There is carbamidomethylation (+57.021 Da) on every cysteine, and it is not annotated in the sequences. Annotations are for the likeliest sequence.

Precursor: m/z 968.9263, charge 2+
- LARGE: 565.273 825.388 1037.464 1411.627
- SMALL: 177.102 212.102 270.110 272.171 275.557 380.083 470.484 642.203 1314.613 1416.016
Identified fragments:
565.273 y5
825.388 y7 +PY
1037.464 y9 +PD
1411.627 y12 +PNY
177.102 a2
212.102 PN internal
Candidates, best first: {"GFFSSPNYPDPYPPNTH": "fairly high"}
Monoisotopic mass: 1935.8428 Da | Share of listed intensity explained: 72% | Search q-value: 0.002 | Protein: Membrane frizzled-related protein (MFRP, Q9BY79) | Position in protein: 153-169 | Taxon: Homo sapiens | Termini: one end was not made by the enzyme | Stretches of unproven order: G1-S5, P6-Y8, P9-D10, P11-Y12, P13-H17

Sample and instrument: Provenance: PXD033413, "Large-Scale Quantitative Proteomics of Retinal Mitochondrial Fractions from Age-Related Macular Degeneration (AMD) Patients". Sample source (organism): Homo sapiens. Sample conditions: material: retinal pigment epithelium, organelle-enriched fraction; clinical group: early AMD (Minnesota Grading System stage 2). Cleaved with trypsin. Data acquired on Orbitrap Fusion Lumos.